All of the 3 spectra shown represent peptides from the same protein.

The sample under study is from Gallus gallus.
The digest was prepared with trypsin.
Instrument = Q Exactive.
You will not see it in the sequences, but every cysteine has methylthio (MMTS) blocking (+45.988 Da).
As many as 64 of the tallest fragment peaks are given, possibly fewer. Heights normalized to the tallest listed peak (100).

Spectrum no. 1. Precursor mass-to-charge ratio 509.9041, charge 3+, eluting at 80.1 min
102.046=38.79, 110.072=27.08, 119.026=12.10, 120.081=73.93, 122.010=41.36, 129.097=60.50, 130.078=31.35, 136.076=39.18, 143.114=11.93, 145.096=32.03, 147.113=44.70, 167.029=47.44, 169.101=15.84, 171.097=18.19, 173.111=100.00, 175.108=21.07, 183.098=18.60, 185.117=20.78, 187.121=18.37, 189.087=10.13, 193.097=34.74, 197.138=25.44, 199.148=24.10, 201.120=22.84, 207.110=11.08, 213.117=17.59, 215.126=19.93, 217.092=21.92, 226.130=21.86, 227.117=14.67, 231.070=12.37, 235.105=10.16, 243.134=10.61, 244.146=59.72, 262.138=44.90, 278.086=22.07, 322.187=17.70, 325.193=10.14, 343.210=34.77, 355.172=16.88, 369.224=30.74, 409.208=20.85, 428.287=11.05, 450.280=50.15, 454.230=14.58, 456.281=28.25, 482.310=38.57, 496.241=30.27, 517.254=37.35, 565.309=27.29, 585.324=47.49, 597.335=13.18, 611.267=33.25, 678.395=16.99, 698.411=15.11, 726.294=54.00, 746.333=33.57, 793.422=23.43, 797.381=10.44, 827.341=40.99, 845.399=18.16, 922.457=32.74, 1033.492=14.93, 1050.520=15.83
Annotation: 120.081 imm. F, 122.010 a1, 147.113 y1, 450.280 y3, 517.254 y8-17^2, 565.309 y4, 678.395 y5, 793.422 y6, 922.457 y7, 1033.492 y8-17, 1050.520 y8
Suggested sequence: CQSLQEDLDFRK
Certainty: almost certain

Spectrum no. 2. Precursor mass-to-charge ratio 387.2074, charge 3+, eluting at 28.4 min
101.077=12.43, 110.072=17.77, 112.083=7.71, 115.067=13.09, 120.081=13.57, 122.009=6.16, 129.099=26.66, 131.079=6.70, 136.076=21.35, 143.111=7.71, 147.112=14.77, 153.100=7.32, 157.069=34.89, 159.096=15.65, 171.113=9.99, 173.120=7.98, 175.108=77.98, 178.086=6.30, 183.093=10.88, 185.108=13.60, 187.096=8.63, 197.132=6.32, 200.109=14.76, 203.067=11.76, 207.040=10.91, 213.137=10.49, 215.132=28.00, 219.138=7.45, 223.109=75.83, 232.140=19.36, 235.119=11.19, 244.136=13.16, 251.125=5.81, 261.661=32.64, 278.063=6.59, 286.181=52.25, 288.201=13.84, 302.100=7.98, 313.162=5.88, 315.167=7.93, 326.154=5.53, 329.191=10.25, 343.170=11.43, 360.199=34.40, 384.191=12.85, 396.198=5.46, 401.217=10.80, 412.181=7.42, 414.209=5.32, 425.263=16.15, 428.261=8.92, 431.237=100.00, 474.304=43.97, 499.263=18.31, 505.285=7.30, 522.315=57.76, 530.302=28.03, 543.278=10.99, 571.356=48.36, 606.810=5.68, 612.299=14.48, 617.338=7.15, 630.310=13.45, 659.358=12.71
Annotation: 232.140 y2, 302.100 internal DAD, 315.167 b3, 343.170 y3-17, 360.199 y3, 412.181 b4-18, 414.209 y4-17, 431.237 y4, 530.302 y5, 543.278 b5, 612.299 b6-18, 617.338 y6, 630.310 b6
Suggested sequence: KDADLSVAQGR
Certainty: almost certain

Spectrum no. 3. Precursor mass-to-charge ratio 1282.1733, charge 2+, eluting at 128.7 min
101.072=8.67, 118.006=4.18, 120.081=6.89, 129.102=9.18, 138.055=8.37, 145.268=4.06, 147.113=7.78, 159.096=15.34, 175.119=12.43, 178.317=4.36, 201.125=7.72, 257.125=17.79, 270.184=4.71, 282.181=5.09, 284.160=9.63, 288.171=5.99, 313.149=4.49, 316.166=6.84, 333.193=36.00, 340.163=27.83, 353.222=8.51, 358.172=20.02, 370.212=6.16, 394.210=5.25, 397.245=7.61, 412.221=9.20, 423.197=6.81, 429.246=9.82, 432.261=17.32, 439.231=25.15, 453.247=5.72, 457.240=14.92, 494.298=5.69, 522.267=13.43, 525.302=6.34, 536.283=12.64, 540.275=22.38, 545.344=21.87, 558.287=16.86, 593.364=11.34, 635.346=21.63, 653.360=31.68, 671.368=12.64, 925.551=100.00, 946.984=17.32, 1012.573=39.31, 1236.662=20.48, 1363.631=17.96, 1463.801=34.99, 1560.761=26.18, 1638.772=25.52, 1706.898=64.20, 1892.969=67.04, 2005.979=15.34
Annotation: 101.072 a2, 129.102 y1-18, 147.113 y1, 201.125 internal TV, 257.125 b3, 284.160 internal PSV, 316.166 y2-17, 333.193 y2, 340.163 b4-18, 358.172 b4, 397.245 internal PSVL, 429.246 a5, 432.261 y3, 439.231 b5-18, 457.240 b5, 494.298 internal PPSVL, 540.275 b6-18, 545.344 y4, 558.287 b6, 593.364 internal PPSVLV, 653.360 b7-18, 671.368 b7, 925.551 y8, 946.984 y18^2, 1012.573 y9, 1236.662 y11, 1463.801 y14, 1638.772 b17, 1706.898 y17, 1892.969 y18
Suggested sequence: AGQTVTIWGADAGVSHSPPSVLVWK
Certainty: almost certain

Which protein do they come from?
Lamin-B2 (LMNB2, P14732).

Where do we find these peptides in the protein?
KDADLSVAQGR (117-127), CQSLQEDLDFRK (191-202), AGQTVTIWGADAGVSHSPPSVLVWK (508-532).

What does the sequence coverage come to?
8% of the protein: 48 of 600 residues.